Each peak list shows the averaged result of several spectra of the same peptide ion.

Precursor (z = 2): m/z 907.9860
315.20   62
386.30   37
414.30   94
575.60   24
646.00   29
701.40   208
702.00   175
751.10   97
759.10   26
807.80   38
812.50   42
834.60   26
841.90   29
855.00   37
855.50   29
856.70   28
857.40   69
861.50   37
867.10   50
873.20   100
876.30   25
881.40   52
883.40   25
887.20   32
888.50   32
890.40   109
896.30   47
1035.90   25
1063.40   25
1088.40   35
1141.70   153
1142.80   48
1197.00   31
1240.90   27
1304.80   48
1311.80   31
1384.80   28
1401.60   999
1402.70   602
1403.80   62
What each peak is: y10 1141.70, y11 +Y 1304.80, y12 +P 1401.60, y12^2+ 701.40, y13^2+ +V 751.10, b3 +SNL 315.20, b4 +V 414.30, b12 1311.80, y12-NH3 1384.80, y15-H2O^2+ 855.50, b8-NH3 883.40, a4 386.30, y10 iso1 1142.80, y12 iso1 1402.70
ID: SNLVPYPENLIASIER
Confidence in the match: 90%
Other contenders: none close
Modified residues: none
Chemical formula: C81H131N21O26
Matched intensity: 67%
From protein: Peroxide stress-activated histidine kinase mak1 (mak1, Q9P7Q7)
Residues: 528-543
Order taken from the database: S1-L3, P7-A12, S13-R16

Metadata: The sample was sourced from Schizosaccharomyces pombe. The experiment used CID for fragmentation. Low-resolution MS/MS; allow 0.5 m/z on fragment masses.